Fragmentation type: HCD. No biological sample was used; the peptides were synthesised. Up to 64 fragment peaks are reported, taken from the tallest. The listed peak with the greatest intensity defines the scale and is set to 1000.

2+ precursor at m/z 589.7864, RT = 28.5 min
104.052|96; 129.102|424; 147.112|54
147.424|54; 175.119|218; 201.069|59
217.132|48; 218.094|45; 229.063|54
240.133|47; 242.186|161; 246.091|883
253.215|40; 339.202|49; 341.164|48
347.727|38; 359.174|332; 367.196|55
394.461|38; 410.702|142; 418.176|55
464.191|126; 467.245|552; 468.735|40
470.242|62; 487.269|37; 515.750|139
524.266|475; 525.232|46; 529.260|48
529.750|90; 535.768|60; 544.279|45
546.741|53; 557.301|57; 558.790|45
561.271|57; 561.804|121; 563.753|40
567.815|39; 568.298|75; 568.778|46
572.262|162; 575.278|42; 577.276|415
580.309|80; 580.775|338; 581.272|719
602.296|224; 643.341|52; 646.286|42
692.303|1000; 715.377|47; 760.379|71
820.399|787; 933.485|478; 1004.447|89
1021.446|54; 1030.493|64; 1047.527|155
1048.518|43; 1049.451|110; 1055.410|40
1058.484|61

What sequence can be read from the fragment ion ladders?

Precursor m/z 589.7864, charge 2+, neutral mass 1177.558 Da.

y series | from C-terminus | start H2O + H+ (19.018):
y1 175.119: +156.101 = R
y3 464.191: +289.072 = perhaps C(+57.02) + E (order unknown)
y4 577.276: +113.085 = L/I
y5 692.303: +115.027 = D
y6 820.399: +128.096 = K
y7 933.485: +113.086 = L/I
y8 1047.527: +114.042 = N
What remains between the final y ion and the whole peptide (MH+)? 131.04 = M

b series (read from the N-terminus; start 1.007, a proton):
b2 246.091: +245.084 = perhaps M + N (order unknown)
b3 359.174: +113.083 = L/I
b4 487.269: +128.095 = K
b5 602.296: +115.027 = D
b6 715.377: +113.081 = L/I
b8 1004.447: +289.070 = perhaps C(+57.02) + E (order unknown)
The last b ion falls 156.11 short of MH+ minus water, which corresponds to R

What the steps support is MNLKDL[289.070 Da]R; they leave the rest open. L is written for L/I.

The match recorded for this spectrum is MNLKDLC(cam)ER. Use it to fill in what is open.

289.070 Da is C(cam)E, whose residues add up to 289.073.
Peptide mass: 1177.558 Da (calculated).

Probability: 99%
Peak labels:
y_5: 692.303
b_2: 246.091
y_6: 820.399
p-NH3^2: 581.272
y_7^2: 467.245
y_7: 933.485
y_8^2: 524.266
y_4: 577.276
b_3: 359.174
b_5: 602.296
y_1: 175.119
internal LK: 242.186
y_8: 1047.527
y_6^2: 410.702
y_8-NH3^2: 515.750
y_3: 464.191
immonium M: 104.052
b_8: 1004.447
y_8-NH3: 1030.493
b_4-NH3: 470.242
b_2-NH3: 229.063
b_3-H2O: 341.164
b_6: 715.377
a_2: 218.094
b_4: 487.269